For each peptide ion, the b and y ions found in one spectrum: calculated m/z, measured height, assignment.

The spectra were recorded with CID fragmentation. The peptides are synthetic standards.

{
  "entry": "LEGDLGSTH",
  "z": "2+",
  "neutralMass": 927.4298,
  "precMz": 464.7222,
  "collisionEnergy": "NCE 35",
  "productMz": [243.1339, 257.1244, 300.1554, 344.1565, 401.1779, 408.1801, 415.1823, 514.2620, 528.2664, 585.2878, 629.2889, 686.3104, 815.3530],
  "rel": [430, 10, 20, 20, 200, 10, 100, 140, 80, 10, 30, 999, 70],
  "ann": ["b2", "y2", "b3", "y3", "y4", "y8²⁺", "b4", "y5", "b5", "b6", "y6", "y7", "y8"]
}

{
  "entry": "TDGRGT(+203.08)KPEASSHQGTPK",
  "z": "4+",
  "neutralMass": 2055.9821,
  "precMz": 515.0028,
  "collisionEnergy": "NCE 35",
  "productMz": [244.1656, 265.6503, 380.1878, 402.2347, 406.1983, 456.7303, 460.2276, 464.2197, 530.2933, 552.5922, 569.7780, 571.5993, 605.2819, 608.7938, 614.3098, 637.6328, 652.3099, 764.3553],
  "rel": [30, 10, 50, 30, 20, 140, 230, 999, 60, 90, 90, 20, 50, 10, 90, 30, 20, 50],
  "ann": ["y2", "y5²⁺", "y11³⁺", "y4", "b10³⁺", "y9²⁺", "b7²⁺", "b12³⁺", "y5", "b14³⁺", "y11²⁺", "b15³⁺", "b16³⁺", "b10²⁺", "y16³⁺", "b17³⁺", "b11²⁺", "b13²⁺"]
}

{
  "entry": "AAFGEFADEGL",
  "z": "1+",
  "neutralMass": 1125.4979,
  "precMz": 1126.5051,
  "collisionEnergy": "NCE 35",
  "productMz": [476.2140, 504.2300, 623.2824, 651.2985, 694.3195, 780.3410, 809.3464, 837.3625, 938.3890, 984.4309, 995.4105, 1055.4680],
  "rel": [30, 20, 150, 120, 190, 20, 460, 120, 999, 310, 539, 20],
  "ann": ["b5", "y5", "b6", "y6", "b7", "y7", "b8", "y8", "b9", "y9", "b10", "y10"]
}

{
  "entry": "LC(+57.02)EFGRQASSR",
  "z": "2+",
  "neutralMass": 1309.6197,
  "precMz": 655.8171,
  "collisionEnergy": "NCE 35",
  "productMz": [262.1510, 274.1220, 349.1830, 352.6935, 381.2043, 403.1646, 420.2201, 446.2107, 454.7385, 519.2598, 525.2453, 548.2787, 550.2330, 568.7613, 599.2751, 607.2545, 704.3798, 761.4012, 763.3556, 891.4141, 962.4512, 1049.4833, 1136.5153],
  "rel": [65, 130, 65, 22, 43, 65, 130, 43, 999, 174, 43, 195, 43, 65, 174, 65, 43, 22, 152, 348, 109, 130, 152],
  "ann": ["y2", "b2", "y3", "y6²⁺", "y7²⁺", "b3", "y4", "b7²⁺", "y8²⁺", "y9²⁺", "b9²⁺", "y5", "b4", "b10²⁺", "y10²⁺", "b5", "y6", "y7", "b6", "b7", "b8", "b9", "b10"]
}

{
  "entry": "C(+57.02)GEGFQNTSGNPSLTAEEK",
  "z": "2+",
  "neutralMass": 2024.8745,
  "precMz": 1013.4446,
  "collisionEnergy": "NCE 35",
  "productMz": [347.1020, 404.1234, 405.1980, 476.2351, 523.2617, 551.1918, 577.2828, 679.2504, 690.3668, 777.3989, 793.2933, 840.3972, 874.4517, 894.3411, 904.9185, 933.4292, 981.3730, 988.4946, 1038.3945, 1045.5160, 1132.5481, 1152.4375, 1233.5957, 1249.4902, 1336.5222, 1347.6387, 1449.6063, 1475.6973, 1550.6541, 1621.6912, 1622.7656, 1679.7871, 1750.7338, 1879.7762],
  "rel": [20, 20, 40, 100, 30, 40, 280, 50, 90, 60, 60, 30, 999, 60, 30, 20, 90, 120, 30, 280, 360, 320, 220, 10, 30, 280, 90, 130, 60, 30, 40, 60, 40, 20],
  "ann": ["b3", "b4", "y3", "y4", "y10²⁺", "b5", "y5", "b6", "y6", "y7", "b7", "y16²⁺", "y8", "b8", "y17²⁺", "y18²⁺", "b9", "y9", "b10", "y10", "y11", "b11", "y12", "b12", "b13", "y13", "b14", "y14", "b15", "b16", "y15", "y16", "b17", "b18"]
}